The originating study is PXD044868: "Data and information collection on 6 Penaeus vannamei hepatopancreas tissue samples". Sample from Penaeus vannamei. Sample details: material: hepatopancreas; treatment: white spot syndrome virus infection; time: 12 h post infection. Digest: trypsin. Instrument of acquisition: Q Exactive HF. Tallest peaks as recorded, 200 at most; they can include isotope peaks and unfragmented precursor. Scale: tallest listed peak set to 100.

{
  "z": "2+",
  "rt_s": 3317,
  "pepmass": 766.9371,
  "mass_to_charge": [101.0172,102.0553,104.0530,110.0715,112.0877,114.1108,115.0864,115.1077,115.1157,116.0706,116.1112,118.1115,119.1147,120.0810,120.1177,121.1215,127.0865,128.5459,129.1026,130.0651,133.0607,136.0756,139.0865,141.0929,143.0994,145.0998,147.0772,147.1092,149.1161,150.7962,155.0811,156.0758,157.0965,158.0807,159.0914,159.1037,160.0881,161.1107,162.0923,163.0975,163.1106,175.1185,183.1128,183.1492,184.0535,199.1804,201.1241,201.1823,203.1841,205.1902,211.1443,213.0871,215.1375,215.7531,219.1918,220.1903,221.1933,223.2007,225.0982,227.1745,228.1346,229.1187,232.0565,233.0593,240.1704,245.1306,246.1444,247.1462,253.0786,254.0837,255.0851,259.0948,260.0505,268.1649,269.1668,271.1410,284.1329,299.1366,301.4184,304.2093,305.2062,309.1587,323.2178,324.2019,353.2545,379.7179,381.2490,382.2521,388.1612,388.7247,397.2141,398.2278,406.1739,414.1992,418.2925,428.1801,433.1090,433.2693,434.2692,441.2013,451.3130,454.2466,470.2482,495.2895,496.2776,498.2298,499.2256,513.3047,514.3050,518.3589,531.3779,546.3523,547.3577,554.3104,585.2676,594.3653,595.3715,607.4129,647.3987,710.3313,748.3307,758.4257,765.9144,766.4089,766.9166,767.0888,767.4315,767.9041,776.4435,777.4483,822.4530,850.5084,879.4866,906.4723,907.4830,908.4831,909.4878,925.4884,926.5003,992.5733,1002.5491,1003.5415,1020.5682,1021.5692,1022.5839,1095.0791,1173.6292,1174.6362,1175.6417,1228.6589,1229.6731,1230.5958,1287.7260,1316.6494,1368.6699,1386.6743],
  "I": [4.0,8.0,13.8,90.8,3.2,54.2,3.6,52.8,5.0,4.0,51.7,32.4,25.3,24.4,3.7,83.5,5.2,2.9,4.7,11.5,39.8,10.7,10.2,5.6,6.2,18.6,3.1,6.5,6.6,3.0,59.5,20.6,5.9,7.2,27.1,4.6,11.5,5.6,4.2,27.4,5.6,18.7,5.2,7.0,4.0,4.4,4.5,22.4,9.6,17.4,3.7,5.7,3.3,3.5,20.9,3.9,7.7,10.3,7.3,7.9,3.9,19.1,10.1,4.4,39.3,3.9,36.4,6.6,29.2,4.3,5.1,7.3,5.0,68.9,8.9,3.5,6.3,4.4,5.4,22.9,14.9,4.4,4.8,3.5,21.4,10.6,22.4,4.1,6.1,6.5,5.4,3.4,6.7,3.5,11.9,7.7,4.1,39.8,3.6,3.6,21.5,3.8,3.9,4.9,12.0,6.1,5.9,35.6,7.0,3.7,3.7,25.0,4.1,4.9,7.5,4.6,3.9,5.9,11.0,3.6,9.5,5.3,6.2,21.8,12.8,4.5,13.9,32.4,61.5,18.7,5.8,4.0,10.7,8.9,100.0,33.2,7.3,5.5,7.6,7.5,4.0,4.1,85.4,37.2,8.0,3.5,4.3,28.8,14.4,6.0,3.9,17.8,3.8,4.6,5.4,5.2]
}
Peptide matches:
* [iTRAQ8plex]-QITEMLPGILN 99%
Mods: an iTRAQ 8-plex tag on the N-terminus; Molecular formula: C61[13C]7H117N16[15N]O20S; Calculated mass: 1531.8587 Da; Error: +0.6 ppm; Intensity explained: 50%; Backbone bonds with an ion: 9 of 10; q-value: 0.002; Protein's organism: Penaeus vannamei; Measured neutral mass: 1531.860 Da; Order not fixed by the main ion series: P7-G8
Fragment assignments: 907.48 b(5), 1020.57 b(6), 121.12 tag reporter, 268.16 int. LPG, 776.44 b(4), 114.11 tag reporter, 115.11 tag reporter, 116.11 tag reporter, 133.06 y(1), 433.27 b(1), 1021.57 b(6) 13C, 246.14 y(2), 513.30 y(5), 908.48 b(5) 13C, 118.11 tag reporter, 1174.64 b(8), 119.11 tag reporter, 546.35 b(2), 381.25 int. LPGI, 229.12 y(2)-NH3, 777.45 b(4) 13C, 1175.64 b(8) 13C, 104.05 Imm-M, 496.28 y(5)-NH3, 647.40 b(3), 879.49 a(5), 269.17 int. LPG 13C, 102.06 Imm-E, 992.57 a(6), 909.49 b(5) 13C2, 514.31 y(5) 13C, 247.15 y(2) 13C, 758.43 prec-NH3++, 115.12 tag reporter, 547.36 b(2) 13C, 1003.54 b(6)-NH3, 382.25 int. LPGI 13C, 1002.55 b(6)-H2O, 228.13 y(2)-H2O, 1287.73 b(9), 120.12 tag reporter, 518.36 a(2), 434.27 b(1) 13C